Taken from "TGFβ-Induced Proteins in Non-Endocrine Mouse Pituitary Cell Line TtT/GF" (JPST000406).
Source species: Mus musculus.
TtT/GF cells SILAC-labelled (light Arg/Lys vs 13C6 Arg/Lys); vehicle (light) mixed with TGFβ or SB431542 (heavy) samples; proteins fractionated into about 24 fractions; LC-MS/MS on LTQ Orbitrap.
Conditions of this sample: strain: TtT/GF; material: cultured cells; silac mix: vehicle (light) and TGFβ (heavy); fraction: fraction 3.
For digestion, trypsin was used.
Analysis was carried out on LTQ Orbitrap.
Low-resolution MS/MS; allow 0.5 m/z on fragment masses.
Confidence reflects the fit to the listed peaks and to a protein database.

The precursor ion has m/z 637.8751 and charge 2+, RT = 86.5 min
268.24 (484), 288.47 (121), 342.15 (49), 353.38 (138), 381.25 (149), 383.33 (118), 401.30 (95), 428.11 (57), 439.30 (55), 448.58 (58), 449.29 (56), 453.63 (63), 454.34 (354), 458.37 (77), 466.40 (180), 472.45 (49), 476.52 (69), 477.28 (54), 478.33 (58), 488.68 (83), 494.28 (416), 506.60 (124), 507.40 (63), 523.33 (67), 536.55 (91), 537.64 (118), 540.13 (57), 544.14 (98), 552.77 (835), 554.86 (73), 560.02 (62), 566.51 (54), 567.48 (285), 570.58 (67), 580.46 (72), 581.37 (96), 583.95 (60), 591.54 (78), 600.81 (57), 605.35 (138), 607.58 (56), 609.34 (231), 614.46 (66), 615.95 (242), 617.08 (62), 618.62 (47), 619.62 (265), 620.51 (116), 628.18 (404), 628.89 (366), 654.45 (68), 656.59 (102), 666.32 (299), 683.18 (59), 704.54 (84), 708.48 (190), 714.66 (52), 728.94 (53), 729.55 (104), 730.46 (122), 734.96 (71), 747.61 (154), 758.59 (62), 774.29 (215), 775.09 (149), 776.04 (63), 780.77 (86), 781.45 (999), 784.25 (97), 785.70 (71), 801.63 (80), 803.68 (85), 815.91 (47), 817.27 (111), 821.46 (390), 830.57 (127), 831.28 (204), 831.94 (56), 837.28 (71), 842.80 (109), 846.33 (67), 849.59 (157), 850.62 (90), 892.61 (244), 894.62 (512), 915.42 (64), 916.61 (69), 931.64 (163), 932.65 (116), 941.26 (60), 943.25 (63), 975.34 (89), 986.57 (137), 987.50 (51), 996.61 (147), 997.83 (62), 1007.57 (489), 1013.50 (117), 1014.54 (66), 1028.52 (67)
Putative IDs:
#1 LGPLLDVLADSR(+6) (99%)
Formula: C50[13C]6H97N15O18
Theoretical neutral mass: 1273.7337 Da
Share of listed intensity explained: 47%
Cleavages seen: 8 of 11
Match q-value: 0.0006
Protein: Mannosyl-oligosaccharide glucosidase (Mogs, Q80UM7)
Organism: Mus musculus
Labelled peaks: {"383.33": "y3", "454.34": "y4", "567.48": "y5", "666.32": "y6", "781.45": "y7", "894.62": "y8", "1007.57": "y9", "552.77": "y10^2", "381.25": "b4", "494.28": "b5", "609.34": "b6", "708.48": "b7", "821.46": "b8", "892.61": "b9", "353.38": "a4", "466.40": "a5", "268.24": "y2 or b3", "581.37": "y11^2 or a6", "628.89": "prec-H2O^2"}